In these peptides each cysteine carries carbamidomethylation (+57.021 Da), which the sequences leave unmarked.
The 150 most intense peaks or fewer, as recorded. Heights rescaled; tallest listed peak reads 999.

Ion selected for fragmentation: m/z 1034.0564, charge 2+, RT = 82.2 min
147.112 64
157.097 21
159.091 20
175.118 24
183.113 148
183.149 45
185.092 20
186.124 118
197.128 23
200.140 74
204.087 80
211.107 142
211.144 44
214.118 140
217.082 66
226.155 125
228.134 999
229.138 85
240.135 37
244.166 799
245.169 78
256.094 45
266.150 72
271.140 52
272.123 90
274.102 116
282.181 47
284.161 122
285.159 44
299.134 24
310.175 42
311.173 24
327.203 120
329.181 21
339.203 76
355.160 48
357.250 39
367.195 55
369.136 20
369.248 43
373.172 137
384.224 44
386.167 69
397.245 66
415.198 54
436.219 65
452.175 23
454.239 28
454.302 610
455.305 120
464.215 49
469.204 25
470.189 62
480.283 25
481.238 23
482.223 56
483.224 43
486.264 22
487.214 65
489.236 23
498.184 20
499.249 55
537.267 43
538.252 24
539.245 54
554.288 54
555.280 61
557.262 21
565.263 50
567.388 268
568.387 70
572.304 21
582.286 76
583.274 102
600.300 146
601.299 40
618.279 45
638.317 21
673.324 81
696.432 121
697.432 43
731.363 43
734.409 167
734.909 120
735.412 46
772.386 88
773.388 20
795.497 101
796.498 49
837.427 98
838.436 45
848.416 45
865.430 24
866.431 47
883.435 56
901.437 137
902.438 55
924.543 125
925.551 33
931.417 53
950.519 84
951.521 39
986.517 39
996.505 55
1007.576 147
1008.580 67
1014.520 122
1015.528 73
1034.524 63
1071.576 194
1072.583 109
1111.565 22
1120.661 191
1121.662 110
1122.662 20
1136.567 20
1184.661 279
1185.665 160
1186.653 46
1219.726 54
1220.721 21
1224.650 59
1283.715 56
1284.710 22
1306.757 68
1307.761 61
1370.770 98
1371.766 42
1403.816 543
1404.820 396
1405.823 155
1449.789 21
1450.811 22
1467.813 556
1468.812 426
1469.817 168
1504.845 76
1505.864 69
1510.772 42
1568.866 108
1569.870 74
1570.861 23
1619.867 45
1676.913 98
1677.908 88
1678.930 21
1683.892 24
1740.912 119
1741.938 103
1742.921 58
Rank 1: unidentified
Neutral mass: 2066.098 Da

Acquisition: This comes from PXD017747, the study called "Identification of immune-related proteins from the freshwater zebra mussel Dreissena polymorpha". Source species: Dreissena polymorpha. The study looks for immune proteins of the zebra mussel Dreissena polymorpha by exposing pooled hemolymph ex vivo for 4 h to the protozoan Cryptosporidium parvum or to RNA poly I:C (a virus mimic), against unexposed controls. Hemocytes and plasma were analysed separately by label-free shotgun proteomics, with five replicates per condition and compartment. Proteins were proteolysed with trypsin. Acquired on Q Exactive HF.